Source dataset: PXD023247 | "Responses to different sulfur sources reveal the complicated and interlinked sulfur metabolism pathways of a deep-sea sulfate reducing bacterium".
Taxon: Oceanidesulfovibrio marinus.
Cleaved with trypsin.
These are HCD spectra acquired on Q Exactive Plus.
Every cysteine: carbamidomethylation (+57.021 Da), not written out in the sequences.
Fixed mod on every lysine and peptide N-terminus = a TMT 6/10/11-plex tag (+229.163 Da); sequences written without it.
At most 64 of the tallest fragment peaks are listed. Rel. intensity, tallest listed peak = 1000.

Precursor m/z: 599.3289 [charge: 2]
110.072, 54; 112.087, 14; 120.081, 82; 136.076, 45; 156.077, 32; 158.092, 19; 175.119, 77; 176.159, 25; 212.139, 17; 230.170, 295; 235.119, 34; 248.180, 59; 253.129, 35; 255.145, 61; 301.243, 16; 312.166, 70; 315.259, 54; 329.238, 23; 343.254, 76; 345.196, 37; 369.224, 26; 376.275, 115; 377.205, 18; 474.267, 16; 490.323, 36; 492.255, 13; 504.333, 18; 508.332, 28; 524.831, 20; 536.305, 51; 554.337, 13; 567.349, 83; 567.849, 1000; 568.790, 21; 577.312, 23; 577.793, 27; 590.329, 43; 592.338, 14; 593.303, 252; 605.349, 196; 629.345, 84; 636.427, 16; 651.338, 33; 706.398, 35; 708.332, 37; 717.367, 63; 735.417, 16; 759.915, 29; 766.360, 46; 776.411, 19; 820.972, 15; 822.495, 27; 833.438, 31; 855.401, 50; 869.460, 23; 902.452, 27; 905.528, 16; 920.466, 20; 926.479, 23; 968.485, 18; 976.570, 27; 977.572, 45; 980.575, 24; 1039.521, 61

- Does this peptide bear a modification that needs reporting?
  Yes. Reportable: deamidation on N3.

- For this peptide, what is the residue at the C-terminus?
  Arginine, R.

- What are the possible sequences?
  IFN(+0.98)TYGPR
Confidence: very high, 99%

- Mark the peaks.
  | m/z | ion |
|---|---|
| 230.170 | whole tag |
| 593.303 | y5 |
| 605.349 | b3 |
| 120.081 | imm F |
| 175.119 | y1 |
| 343.254 | b1 |
| 312.166 | y3-NH3 |
| 255.145 | y2-NH3 |
| 315.259 | a1 |
| 855.401 | y7 |
| 136.076 | imm Y |
| 708.332 | y6 |
| 490.323 | b2 |
| 706.398 | b4 |
| 926.479 | b6 |
| 869.460 | b5 |
| 158.092 | y1-NH3 |
| 112.087 | imm R-NH3 |
| 492.255 | y4 |

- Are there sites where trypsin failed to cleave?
  None present.

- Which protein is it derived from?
  UDP-glucuronate decarboxylase (DQK91_06120, A0A6P1ZI53), residues 174 to 181.

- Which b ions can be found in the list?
  b1, b2, b3, b4, b5 and b6.